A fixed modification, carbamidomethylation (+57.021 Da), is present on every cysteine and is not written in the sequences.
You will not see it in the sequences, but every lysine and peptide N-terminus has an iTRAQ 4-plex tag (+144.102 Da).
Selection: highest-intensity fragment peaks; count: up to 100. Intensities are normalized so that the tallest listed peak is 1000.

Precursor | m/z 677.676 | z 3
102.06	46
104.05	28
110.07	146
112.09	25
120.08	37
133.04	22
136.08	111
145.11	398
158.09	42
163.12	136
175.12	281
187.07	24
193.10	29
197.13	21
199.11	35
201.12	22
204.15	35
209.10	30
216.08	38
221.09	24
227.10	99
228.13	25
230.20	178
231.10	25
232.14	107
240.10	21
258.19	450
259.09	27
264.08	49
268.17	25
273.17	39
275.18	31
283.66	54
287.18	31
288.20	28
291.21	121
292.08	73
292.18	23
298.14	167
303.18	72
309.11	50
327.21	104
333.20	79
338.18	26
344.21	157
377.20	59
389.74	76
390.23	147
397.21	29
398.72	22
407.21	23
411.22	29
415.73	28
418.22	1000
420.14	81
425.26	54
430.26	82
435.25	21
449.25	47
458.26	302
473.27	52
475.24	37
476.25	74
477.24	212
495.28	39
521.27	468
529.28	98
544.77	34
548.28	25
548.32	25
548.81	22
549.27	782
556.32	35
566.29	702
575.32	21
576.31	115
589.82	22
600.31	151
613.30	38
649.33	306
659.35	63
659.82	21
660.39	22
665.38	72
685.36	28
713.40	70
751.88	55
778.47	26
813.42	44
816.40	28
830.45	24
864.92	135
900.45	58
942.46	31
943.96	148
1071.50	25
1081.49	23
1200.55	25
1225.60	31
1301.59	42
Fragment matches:
145.11 cleaved tag
175.12 y1
600.31 b5
864.92 y14²⁺
232.14 b1
529.28 b4
303.18 b2
713.40 b6
900.45 y15²⁺
751.88 y12²⁺
102.06 imm E
813.42 y6-NH3
158.09 y1-NH3
1301.59 y10-NH3
204.15 a1
556.32 y4-NH3
544.77 y8²⁺
275.18 a2
942.46 y7-NH3
287.18 y4²⁺
685.36 y5-NH3
816.40 y13²⁺
415.73 y6²⁺
1071.50 y8-NH3
1200.55 y9-NH3
112.09 imm R-NH3
830.45 y6
407.21 y6-NH3²⁺
659.82 y10²⁺
Match: SAPEALTEEEQEELRR
Estimated probability: 99%
Modifications: only the fixed ones
Calculated mass: 2030.0038 Da
Bonds covered: 10 of 15
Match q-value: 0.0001
Observed mass: 2030.006 Da

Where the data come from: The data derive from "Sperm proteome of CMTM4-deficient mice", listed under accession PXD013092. The biological material was derived from Mus musculus. Experimental condition: material: sperm; itraq mix: Cmtm4 knockout and wild type. Protease for the digest: trypsin. What were the spectra measured on? Q Exactive.